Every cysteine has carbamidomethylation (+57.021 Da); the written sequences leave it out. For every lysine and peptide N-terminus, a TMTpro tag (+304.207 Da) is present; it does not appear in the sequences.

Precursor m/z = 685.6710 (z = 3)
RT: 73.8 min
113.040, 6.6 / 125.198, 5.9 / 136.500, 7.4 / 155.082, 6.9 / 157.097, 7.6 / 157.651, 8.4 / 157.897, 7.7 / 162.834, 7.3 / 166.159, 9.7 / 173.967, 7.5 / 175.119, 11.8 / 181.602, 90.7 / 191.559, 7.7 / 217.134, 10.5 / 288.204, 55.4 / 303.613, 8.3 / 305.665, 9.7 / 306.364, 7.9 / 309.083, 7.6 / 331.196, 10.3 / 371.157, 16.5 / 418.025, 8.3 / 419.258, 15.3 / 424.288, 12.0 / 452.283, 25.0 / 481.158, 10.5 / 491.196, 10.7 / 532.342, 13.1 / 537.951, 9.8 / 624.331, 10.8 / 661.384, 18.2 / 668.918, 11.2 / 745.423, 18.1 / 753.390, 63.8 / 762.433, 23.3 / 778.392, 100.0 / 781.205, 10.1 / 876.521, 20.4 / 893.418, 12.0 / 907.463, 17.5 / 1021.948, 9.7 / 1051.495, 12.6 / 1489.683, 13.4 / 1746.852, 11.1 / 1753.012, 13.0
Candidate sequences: {"FWDPGPSADPFMDLR": "99%"}
Modified residues: only the fixed ones; Mass error: +0.9 ppm; Intensity explained: 43%; Bond coverage: 8 of 14; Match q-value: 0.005; From protein: ATP-binding cassette sub-family A member 7 (Abca7, Q91V24); Protein's organism: Mus musculus; Neutral mass: 2053.991 Da
Annotation: 175.119 = y1 +R | 288.204 = y2 +L | 778.392 = y6 | 893.418 = y7 +D | 1051.495 = y9 +SA | 452.283 = b1 +F | 753.390 = b3 +WD | 907.463 = b5 +PG | 424.288 = a1 | 371.157 = int. PSAD | 491.196 = int. DPFM

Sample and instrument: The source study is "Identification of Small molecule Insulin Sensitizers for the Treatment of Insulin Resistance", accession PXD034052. The sample was obtained from Mus musculus. Sample conditions: multiplex: pooled TMTpro-16plex channels of mixed experimental conditions. Enzymatic digestion was performed using trypsin. Which instrument and fragmentation? Orbitrap Eclipse and HCD.